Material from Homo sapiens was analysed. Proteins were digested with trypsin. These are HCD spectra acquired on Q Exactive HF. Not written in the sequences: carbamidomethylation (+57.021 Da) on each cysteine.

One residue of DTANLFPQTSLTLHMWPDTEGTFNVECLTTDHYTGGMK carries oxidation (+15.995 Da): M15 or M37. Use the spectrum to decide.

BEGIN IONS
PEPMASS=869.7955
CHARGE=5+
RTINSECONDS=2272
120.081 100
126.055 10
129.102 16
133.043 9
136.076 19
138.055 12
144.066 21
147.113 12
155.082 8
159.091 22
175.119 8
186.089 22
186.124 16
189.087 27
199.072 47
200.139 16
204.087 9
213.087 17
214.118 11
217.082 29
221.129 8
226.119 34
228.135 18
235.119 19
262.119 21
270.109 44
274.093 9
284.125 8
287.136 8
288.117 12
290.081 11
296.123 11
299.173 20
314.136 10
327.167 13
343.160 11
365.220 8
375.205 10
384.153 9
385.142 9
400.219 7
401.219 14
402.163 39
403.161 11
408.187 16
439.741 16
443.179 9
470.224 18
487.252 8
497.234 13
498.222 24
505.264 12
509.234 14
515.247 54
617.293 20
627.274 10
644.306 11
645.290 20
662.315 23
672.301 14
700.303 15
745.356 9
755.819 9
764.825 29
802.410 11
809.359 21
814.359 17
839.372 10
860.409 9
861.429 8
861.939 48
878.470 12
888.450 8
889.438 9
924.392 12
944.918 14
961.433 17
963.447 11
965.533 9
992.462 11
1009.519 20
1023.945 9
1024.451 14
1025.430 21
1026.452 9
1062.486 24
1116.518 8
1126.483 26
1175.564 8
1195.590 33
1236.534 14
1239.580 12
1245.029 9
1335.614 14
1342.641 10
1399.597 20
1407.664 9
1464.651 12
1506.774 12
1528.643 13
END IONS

The peptide is DTANLFPQTSLTLHMWPDTEGTFNVECLTTDHYTGGM(+15.99)K, with the modification on M37. A modification at M37 accounts for y13 2+ at 764.825, y7 at 809.359 and y10 at 1126.483, whereas one at M15 does not.

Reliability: almost certain, 99%
Peak assignments: 120.08 F immonium, 129.10 y1-H2O, 133.04 C(cam) immonium, 136.08 Y immonium, 147.11 y1, 159.09 W immonium, 186.09 internal AN, 186.12 internal NV-CO, 189.09 a2, 199.07 b2-H2O, 200.14 internal NL-CO, 213.09 internal PD, 214.12 internal NV, 217.08 b2, 226.12 internal PQ, 228.14 internal NL, 262.12 internal FN, 270.11 b3-H2O, 287.14 internal TAN, 288.12 b3, 290.08 internal EC, 296.12 internal PDT-H2O, 299.17 internal ANL, 314.14 internal PDT, 327.17 internal PQT, 343.16 internal NVE, 375.21 internal NLF, 384.15 b4-H2O, 385.14 b4-NH3, 400.22 internal TANL, 402.16 b4, 403.16 internal ECL, 408.19 y4, 443.18 internal PDTE, 487.25 a5, 497.23 b5-H2O, 498.22 b5-NH3, 509.23 y5, 515.25 b5, 644.31 b6-H2O, 645.29 b6-NH3, 662.32 b6, 672.30 y6, 700.30 y12 2+, 755.82 y13-H2O 2+, 764.83 y13 2+, 809.36 y7, 814.36 y14 2+, 924.39 y8, 944.92 y16 2+, 961.43 y9-CH4SO, 1023.95 y18 2+, 1024.45 y18 2+ M+1, 1025.43 y9, 1062.49 y10-CH4SO, 1126.48 y10, 1175.56 y11-CH4SO, 1236.53 y22-NH3 2+, 1239.58 y11, 1245.03 y22 2+, 1399.60 y12, 1464.65 y13-CH4SO, 1528.64 y13